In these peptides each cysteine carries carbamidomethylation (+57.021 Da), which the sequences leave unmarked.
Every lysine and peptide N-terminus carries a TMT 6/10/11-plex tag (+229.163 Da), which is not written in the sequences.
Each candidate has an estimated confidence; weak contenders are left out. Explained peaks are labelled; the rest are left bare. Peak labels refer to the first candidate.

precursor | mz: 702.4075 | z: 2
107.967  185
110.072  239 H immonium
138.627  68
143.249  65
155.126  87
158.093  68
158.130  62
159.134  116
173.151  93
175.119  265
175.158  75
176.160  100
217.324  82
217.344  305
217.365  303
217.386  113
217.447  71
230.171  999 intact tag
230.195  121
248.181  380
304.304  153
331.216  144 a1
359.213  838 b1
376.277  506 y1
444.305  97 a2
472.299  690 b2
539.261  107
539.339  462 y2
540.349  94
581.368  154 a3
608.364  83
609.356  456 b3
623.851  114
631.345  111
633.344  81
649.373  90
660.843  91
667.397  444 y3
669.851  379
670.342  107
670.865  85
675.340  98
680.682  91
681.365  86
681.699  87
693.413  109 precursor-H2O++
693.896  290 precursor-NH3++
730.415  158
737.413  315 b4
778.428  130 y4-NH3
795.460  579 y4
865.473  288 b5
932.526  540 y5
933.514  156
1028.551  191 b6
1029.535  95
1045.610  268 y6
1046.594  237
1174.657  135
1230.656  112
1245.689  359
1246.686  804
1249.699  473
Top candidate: ELHQQYK [0.99]
Elemental formula: C58[13C]8H104N14[15N]2O17
Monoisotopic mass: 1402.7974 Da
Bond coverage: 6 of 6
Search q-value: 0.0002
Source protein: Lysine-specific histone demethylase (Kdm1a, A0ABK0LI04)
Protein positions: 457-463
Taxon: Rattus norvegicus
Measured neutral mass: 1402.800 Da

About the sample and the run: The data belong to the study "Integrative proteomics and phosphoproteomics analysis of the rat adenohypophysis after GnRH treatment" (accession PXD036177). organism=Rattus norvegicus. Sample details: material: adenohypophysis; multiplexed conditions: negative control and GnRH (gonadorelin) treated. The proteins had been digested by trypsin. Instrument used: Q Exactive HF. Fragmentation used: HCD.